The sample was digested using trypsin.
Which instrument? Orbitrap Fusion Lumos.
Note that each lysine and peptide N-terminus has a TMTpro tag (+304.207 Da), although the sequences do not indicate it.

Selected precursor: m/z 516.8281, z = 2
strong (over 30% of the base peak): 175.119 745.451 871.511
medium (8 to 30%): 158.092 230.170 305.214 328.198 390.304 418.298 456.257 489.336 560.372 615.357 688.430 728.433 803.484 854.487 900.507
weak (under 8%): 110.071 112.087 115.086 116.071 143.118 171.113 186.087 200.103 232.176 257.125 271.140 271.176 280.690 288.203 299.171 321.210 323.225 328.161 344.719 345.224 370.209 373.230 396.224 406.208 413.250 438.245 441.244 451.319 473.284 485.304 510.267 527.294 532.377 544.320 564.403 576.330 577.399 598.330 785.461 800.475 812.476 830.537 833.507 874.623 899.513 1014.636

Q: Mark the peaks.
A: 175.12 [y1 +R]; 288.20 [y2 +I]; 345.22 [y3 +G]; 473.28 [y4 +Q]; 544.32 [y5 +A]; 615.36 [y6 +A]; 418.30 [b1 +I]; 489.34 [b2 +A]; 560.37 [b3 +A]; 688.43 [b4 +Q]; 745.45 [b5 +G]; 158.09 [y1-NH3]; 271.18 [y2-NH3]; 328.20 [y3-NH3]; 456.26 [y4-NH3]; 527.29 [y5-NH3]; 598.33 [y6-NH3]; 728.43 [b5-NH3]; 390.30 [a1]; 532.38 [a3]; 143.12 [int(GI-CO)]; 171.11 [int(GI)]; 186.09 [int(QG)]; 200.10 [int(AQ)]; 257.13 [int(AQG)]; 271.14 [int(AAQ)]; 299.17 [int(QGI)]; 328.16 [int(AAQG)]; 370.21 [int(AQGI)]; 112.09 [immonium R-NH3]; 305.21 [cleaved tag]

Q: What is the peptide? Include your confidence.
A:
- IAAQGIR (good)

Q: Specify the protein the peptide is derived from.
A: Methylthioribose-1-phosphate isomerase (Mri1, Q9CQT1), residues 313 to 319; number of other genes with the same peptide: 1.